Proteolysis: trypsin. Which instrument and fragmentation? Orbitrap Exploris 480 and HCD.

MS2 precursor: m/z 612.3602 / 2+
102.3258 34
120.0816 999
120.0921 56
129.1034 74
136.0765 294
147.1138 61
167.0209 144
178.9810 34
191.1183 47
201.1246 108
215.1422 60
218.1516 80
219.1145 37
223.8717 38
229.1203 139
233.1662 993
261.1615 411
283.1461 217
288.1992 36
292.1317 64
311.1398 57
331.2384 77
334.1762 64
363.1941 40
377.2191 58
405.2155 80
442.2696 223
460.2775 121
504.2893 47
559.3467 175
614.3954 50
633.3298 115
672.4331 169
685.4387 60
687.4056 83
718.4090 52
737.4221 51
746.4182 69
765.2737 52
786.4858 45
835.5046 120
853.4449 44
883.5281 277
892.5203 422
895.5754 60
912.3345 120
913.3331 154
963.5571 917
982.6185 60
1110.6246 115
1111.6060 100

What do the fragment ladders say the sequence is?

The precursor sits at m/z 612.3602 with charge 2+, so the neutral mass is 1222.706 Da.

y ions read from the C-terminal end; the starting point is water plus a proton (19.018):
y1 147.1138: +128.0960 = K
y2 218.1516: +71.0378 = A
y3 331.2384: +113.0868 = L/I
y4 460.2775: +129.0391 = E
y5 559.3467: +99.0692 = V
y6 672.4331: +113.0864 = L/I
y7 835.5046: +163.0715 = Y
y8 892.5203: +57.0157 = G
y9 963.5571: +71.0368 = A
y10 1110.6246: +147.0675 = F
Mass difference, last y ion to MH+: 113.09 = L/I

Result: LFAGYLVELAK, 1222.696 Da (calculated). These steps cannot tell L from I.

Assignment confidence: 0.99
Peak assignments:
| m/z | ion |
|---|---|
| 120.0816 | imm(F) |
| 233.1662 | a2 |
| 963.5571 | y9 |
| 892.5203 | y8 |
| 261.1615 | b2 |
| 136.0765 | imm(Y) |
| 442.2696 | y4-H2O |
| 559.3467 | y5 |
| 672.4331 | y6 |
| 229.1203 | int. VE |
| 460.2775 | y4 |
| 835.5046 | y7 |
| 1110.6246 | y10 |
| 201.1246 | y2-NH3 |
| 405.2155 | int. AGYL |
| 218.1516 | y2 |
| 331.2384 | y3 |
| 129.1034 | y1-H2O |
| 334.1762 | int. GYL |
| 292.1317 | int. AGY |
| 147.1138 | y1 |
| 191.1183 | int. FA-CO |
| 219.1145 | int. FA |